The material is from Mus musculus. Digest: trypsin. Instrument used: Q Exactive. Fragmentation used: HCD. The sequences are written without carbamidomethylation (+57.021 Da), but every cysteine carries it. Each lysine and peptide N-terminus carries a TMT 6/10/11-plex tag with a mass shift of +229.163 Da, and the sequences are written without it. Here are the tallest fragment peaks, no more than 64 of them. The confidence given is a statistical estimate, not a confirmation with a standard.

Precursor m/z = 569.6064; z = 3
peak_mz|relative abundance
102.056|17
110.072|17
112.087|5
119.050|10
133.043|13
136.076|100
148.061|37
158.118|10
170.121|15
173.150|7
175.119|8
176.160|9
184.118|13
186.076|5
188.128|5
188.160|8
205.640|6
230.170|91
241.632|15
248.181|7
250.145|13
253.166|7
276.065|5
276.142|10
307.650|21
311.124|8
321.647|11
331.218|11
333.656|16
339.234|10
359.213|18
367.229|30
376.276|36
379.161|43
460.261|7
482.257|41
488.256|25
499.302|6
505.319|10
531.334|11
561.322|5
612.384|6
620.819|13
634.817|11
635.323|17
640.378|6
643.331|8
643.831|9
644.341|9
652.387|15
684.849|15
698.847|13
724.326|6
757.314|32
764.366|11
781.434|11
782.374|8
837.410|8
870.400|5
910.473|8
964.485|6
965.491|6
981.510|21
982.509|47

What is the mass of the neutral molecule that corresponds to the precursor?
A neutral mass of 1705.797 Da follows from (m/z − 1.00728) × 3.

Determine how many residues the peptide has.
Peptide length = 11 residues.

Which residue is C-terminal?
Glutamate [E].

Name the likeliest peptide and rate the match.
{"HDCDLLREQYE": "near certain"}

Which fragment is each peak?
- y1, 148.061
- y2, 311.124
- y5, 724.326
- y6, 837.410
- b1, 367.229
- b1^2, 184.118
- b2, 482.257
- b2^2, 241.632
- b3^2, 321.647
- b4, 757.314
- b4^2, 379.161
- b5, 870.400
- b8^2, 634.817
- b9^2, 698.847
- a1, 339.234
- imm(E), 102.056
- imm(H), 110.072
- imm(R-NH3), 112.087
- imm(C(cam)), 133.043
- imm(Y), 136.076
- whole tag, 230.170
- b8^2 13C, 635.323

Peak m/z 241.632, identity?
The ion at m/z 241.632 is b2^2, corresponding to the first 2 residues (HD), charge 2+.

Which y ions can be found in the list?
y1, y2, y5 and y6.